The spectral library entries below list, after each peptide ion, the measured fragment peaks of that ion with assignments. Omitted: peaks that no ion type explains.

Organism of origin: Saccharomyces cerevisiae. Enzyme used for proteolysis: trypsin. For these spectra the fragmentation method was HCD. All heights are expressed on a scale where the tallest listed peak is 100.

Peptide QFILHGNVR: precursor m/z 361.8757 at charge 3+
(101.072,12) (a(1)+);
(110.072,100) (imm H);
(112.088,5) (imm R-NH3);
(120.081,65) (imm F);
(158.093,6) (y(1)-NH3+);
(175.120,24) (y(1)+);
(195.090,4) (internal HG);
(223.156,6) (internal LH-CO);
(251.152,14) (internal LH);
(258.125,17) (b(2)-H2O+);
(291.660,88) (y(5)++);
(309.133,4) (internal HGN);
(348.203,25) (y(6)++);
(355.872,14) (prec-H2O+++);
(371.209,19) (b(3)-H2O+);
(388.231,6) (y(3)+);
(404.748,4) (y(7)++);
(445.254,85) (y(4)+);
(484.295,12) (b(4)-H2O+);
(565.288,4) (y(5)-NH3+);
(582.312,48) (y(5)+);
(695.396,17) (y(6)+)
Probability correct: 0.99

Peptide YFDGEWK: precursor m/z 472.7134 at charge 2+
(120.081,41) (imm F);
(129.103,56) (y(1)-H2O+);
(130.087,21) (y(1)-NH3+);
(136.076,100) (imm Y);
(147.114,34) (y(1)+);
(159.093,12) (imm W);
(283.144,20) (a(2)+);
(333.195,18) (y(2)+);
(519.257,12) (y(4)+);
(634.286,18) (y(5)+);
(781.359,16) (y(6)+)
Probability correct: 0.98

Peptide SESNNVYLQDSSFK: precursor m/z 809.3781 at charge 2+
(120.081,7) (imm F);
(129.103,12) (y(1)-H2O+);
(130.087,8) (y(1)-NH3+);
(136.076,22) (imm Y);
(147.113,9) (y(1)+);
(189.088,33) (a(2)+);
(202.083,13) (internal SN);
(217.083,25) (b(2)+);
(229.094,9) (internal NN);
(381.211,8) (y(3)+);
(400.149,8) (b(4)-H2O+);
(468.245,12) (y(4)+);
(515.175,14) (b(5)-NH3+);
(532.200,8) (b(5)+);
(583.273,12) (y(5)+);
(631.280,10) (b(6)+);
(694.315,8) (y(6)-NH3+);
(711.334,29) (y(6)+);
(824.422,43) (y(7)+);
(970.467,8) (y(8)-NH3+);
(987.483,100) (y(8)+);
(1086.553,19) (y(9)+);
(1200.581,8) (y(10)+)
Probability correct: 0.99

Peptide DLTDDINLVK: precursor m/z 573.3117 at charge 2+
(129.103,13) (y(1)-H2O+);
(130.087,8) (y(1)-NH3+);
(147.113,14) (y(1)+);
(197.130,4) (internal LT-H2O);
(201.124,100) (a(2)+);
(215.140,10) (internal LT);
(217.082,3) (internal TD);
(228.136,5) (internal IN);
(229.119,20) (b(2)+);
(246.182,6) (y(2)+);
(332.111,6) (internal TDD);
(343.162,3) (internal DIN);
(359.264,3) (y(3)+);
(458.187,4) (internal DDIN);
(473.310,8) (y(4)+);
(542.210,3) (b(5)-H2O+);
(586.394,7) (y(5)+);
(655.297,4) (b(6)-H2O+);
(701.422,11) (y(6)+);
(816.449,15) (y(7)+);
(900.475,3) (y(8)-NH3+);
(917.499,28) (y(8)+)
Probability correct: 0.99